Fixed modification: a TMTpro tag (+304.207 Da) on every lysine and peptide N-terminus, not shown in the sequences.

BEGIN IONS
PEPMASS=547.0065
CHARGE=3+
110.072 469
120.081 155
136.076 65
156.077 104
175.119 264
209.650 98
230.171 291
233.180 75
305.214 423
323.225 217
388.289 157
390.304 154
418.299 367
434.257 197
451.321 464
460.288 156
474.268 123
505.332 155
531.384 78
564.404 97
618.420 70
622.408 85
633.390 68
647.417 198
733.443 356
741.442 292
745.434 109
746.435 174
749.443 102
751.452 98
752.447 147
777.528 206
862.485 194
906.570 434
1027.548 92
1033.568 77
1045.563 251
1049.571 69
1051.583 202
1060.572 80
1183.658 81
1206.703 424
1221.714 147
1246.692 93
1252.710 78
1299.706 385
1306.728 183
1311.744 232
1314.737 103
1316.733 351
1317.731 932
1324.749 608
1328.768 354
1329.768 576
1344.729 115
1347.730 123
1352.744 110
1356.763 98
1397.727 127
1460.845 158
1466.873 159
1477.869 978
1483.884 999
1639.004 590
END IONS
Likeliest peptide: LSLDELGRK - 99%
PTMs: only the fixed ones; Chemical formula: C60[13C]14H129N15[15N]4O21; Monoisotopic mass: 1637.9962 Da; Error: +0.9 ppm; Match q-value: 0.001; Protein's organism: Homo sapiens; Neutral mass: 1637.998 Da; Order not shown by the fragments: L6-R8
Annotation:
305.214 intact tag
390.304 a1
418.299 b1
451.321 y1
505.332 b2
618.420 b3
647.417 y3-17
733.443 b4
777.528 y4
862.485 b5
906.570 y5
1221.714 y8
1639.004 precursor

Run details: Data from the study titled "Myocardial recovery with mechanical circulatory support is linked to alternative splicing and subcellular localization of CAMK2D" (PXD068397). Sample from Homo sapiens. The digest was prepared with trypsin. Instrument of acquisition: Q Exactive HF-X. The software merged each recognised isotope cluster into one peak at charge 1.